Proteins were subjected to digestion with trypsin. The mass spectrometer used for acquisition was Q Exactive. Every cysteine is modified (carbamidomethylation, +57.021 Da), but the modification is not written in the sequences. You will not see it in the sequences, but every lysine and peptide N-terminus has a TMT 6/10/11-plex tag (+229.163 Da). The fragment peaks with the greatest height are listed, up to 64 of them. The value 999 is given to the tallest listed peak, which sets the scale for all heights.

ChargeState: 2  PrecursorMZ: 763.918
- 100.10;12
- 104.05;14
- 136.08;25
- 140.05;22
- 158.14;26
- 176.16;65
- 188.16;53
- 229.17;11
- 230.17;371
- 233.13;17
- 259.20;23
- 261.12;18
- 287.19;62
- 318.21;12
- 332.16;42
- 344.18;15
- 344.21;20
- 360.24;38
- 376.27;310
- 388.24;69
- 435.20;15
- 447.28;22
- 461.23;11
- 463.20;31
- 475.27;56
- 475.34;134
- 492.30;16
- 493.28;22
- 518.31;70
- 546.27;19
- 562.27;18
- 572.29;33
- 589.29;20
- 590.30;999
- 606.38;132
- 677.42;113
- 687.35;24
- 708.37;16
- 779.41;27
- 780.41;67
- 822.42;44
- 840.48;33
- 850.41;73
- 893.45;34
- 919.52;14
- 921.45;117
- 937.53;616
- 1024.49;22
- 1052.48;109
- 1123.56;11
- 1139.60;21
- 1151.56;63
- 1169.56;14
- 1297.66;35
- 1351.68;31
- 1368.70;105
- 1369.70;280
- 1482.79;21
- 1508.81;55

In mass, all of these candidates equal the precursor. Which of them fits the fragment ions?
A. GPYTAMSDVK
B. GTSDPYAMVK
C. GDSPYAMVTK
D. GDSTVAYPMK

The answer is B. Matched fragment ions of the b and y series: 5 for A, 16 for B, 3 for C and 5 for D.

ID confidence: very high
Matched peaks:
b4 590.30
y6 937.53
intact tag 230.17
y1 376.27
y2 475.34
y3 606.38
b7 921.45
y4 677.42
b8 1052.48
b6 850.41
b2 388.24
b9 1151.56
b1 287.19
b3 475.27
a6 822.42
internal PYA 332.16
a2 360.24
a7 893.45
y5 840.48
b4-H2O 572.29
internal PYAM 463.20
imm(Y) 136.08
b5 687.35
a1 259.20
a8 1024.49
a3 447.28
y8 1139.60
internal PYAMV 562.27
internal PY 261.12
internal PY-CO 233.13
imm(M) 104.05
a9 1123.56